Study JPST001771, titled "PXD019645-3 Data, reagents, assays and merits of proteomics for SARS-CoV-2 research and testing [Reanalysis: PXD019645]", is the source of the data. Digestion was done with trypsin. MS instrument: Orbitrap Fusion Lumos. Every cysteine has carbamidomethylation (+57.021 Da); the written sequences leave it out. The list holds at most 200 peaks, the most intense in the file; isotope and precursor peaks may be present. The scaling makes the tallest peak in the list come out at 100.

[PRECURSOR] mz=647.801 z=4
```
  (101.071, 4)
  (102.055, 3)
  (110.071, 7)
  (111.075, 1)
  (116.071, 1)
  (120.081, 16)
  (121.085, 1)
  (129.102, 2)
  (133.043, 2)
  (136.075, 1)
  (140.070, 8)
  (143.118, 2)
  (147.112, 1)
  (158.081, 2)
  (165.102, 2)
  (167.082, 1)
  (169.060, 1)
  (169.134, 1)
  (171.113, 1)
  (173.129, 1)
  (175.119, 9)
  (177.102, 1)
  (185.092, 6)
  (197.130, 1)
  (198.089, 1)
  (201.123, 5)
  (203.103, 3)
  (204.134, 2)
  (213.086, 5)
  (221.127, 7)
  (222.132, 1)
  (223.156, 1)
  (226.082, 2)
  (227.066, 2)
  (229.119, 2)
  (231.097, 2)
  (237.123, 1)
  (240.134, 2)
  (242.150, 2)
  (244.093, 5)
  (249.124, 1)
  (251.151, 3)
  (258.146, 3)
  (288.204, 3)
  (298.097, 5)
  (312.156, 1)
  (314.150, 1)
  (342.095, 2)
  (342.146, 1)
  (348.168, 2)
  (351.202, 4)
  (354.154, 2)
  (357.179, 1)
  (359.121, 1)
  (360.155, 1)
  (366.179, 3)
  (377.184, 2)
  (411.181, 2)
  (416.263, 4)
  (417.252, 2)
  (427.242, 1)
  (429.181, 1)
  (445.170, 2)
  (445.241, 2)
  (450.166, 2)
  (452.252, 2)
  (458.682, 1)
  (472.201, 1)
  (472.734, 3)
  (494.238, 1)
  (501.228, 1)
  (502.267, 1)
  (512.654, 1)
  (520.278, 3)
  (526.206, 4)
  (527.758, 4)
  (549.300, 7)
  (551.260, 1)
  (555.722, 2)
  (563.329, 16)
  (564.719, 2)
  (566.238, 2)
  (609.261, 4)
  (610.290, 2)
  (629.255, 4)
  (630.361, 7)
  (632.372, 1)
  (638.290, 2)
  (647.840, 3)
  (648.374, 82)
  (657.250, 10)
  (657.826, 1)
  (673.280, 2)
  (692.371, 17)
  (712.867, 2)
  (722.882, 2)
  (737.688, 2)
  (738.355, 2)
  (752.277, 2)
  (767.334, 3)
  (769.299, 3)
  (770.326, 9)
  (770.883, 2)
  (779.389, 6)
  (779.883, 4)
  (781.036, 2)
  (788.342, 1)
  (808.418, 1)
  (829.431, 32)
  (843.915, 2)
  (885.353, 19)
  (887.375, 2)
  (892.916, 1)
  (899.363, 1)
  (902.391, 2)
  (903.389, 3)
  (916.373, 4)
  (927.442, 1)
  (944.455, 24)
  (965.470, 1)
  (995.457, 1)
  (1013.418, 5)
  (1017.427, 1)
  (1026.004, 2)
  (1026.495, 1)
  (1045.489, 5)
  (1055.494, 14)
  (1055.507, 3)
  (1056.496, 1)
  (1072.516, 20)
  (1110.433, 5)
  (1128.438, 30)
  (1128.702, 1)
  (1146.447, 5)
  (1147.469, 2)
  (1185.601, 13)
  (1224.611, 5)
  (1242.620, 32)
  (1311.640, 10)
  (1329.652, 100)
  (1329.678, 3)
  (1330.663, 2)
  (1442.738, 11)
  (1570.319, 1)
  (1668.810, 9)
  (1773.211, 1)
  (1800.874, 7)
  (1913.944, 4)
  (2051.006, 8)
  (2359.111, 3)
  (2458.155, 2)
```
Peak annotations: imm. Q at 101.071 | a1 at 102.055 | imm. H at 110.071 | imm. H isotope at 111.075 | imm. F at 120.081 | imm. F isotope at 121.085 | imm. C(cam) at 133.043 | GL-CO internal at 143.118 | GL internal at 171.113 | IS-CO internal at 173.129 | y1 at 175.119 | IS internal at 201.123 | a2 at 203.103 | b2-H2O at 213.086 | TF-CO internal at 221.127 | TF-CO internal isotope at 222.132 | HL-CO internal at 223.156 | LD internal at 229.119 | b2 at 231.097 | ISG-H2O internal at 240.134 | LQ internal at 242.150 | DQ internal at 244.093 | TF internal at 249.124 | HL internal at 251.151 | ISG internal at 258.146 | y2 at 288.204 | CH internal at 298.097 | LDQ internal at 357.179 | DQD internal at 359.121 | b3-H2O at 360.155 | HLD internal at 366.179 | CHL internal at 411.181 | y3 at 416.263 | LDQD internal at 472.201 | y7++ at 472.734 | HLDQ internal at 494.238 | CHLD internal at 526.206 | y8-H2O++ at 527.758 | y4 at 563.329 | b9-H2O++ at 564.719 | b5-H2O at 657.250 | y5 at 692.371 | y12-H2O++ at 712.867 | y18+++ at 737.688 | b6-H2O at 770.326 | y13-NH3++ at 770.883 | y13++ at 779.389 | b6 at 788.342 | y6 at 829.431 | b7-H2O at 885.353 | y7-NH3 at 927.442 | y7 at 944.455 | b17++ at 1013.418 | y17++ at 1026.004 | y8-NH3 at 1055.494 | y8-NH3 isotope at 1056.496 | y8 at 1072.516 | b9-H2O at 1128.438 | b9 at 1146.447 | y9 at 1185.601 | y10-H2O at 1224.611 | y10 at 1242.620 | y11-H2O at 1311.640 | y11 at 1329.652 | y11 isotope at 1330.663 | y12 at 1442.738 | y14-NH3 at 1668.810 | y15 at 1800.874 | y16 at 1913.944 | y17 at 2051.006
Likeliest peptide: ETFCHLDQDISGLQDHEFQIR, 99%
Modified residues: only the fixed ones
Chemical formula: C111H166N32O38S
Theoretical neutral mass: 2587.1762 Da
Share of listed intensity explained: 68%
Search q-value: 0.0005